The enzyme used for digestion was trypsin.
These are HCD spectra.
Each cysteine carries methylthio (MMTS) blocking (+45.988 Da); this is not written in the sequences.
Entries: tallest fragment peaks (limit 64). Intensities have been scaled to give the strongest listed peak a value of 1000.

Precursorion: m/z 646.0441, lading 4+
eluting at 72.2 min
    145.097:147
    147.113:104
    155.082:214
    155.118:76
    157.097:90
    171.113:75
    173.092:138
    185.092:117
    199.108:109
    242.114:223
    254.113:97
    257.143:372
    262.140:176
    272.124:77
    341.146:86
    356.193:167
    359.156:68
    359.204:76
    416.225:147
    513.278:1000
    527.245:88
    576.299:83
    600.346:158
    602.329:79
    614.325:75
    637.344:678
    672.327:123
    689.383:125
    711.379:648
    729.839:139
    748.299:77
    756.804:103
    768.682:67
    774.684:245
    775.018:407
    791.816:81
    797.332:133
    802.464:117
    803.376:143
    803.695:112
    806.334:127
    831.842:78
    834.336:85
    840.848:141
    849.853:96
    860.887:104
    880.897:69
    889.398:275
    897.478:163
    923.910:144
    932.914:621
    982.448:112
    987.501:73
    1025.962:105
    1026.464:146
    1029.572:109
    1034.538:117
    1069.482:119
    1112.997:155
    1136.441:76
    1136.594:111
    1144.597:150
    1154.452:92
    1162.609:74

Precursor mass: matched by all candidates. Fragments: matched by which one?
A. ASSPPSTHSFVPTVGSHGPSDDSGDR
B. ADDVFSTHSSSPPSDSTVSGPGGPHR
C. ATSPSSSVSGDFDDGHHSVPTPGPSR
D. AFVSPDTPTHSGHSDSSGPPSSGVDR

C

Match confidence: 99%
Peaks accounted for: 145.097 [a2]; 155.082 [b2-H2O]; 157.097 [internal-SP-CO]; 171.113 [internal-PT-CO]; 173.092 [b2]; 185.092 [internal-SP]; 199.108 [internal-PT]; 242.114 [b3-H2O]; 254.113 [internal-SPS-H2O]; 257.143 [y5^2+]; 272.124 [internal-SPS]; 356.193 [y7^2+]; 359.156 [internal-SPSS]; 359.204 [y3]; 416.225 [y4]; 513.278 [y5]; 614.325 [y6]; 672.327 [y13^2+]; 711.379 [y7]; 729.839 [y14^2+]; 774.684 [y23^3+]; 775.018 [y23^3+ isotope]; 803.376 [y15^2+]; 803.695 [y24^3+]; 860.887 [y16^2+]; 889.398 [y17^2+]; 897.478 [y9]; 923.910 [y18-H2O^2+]; 932.914 [y18^2+]; 982.448 [y19^2+]; 1025.962 [y20^2+]; 1026.464 [y20^2+ isotope]; 1034.538 [y10]; 1069.482 [y21^2+]; 1112.997 [y22^2+]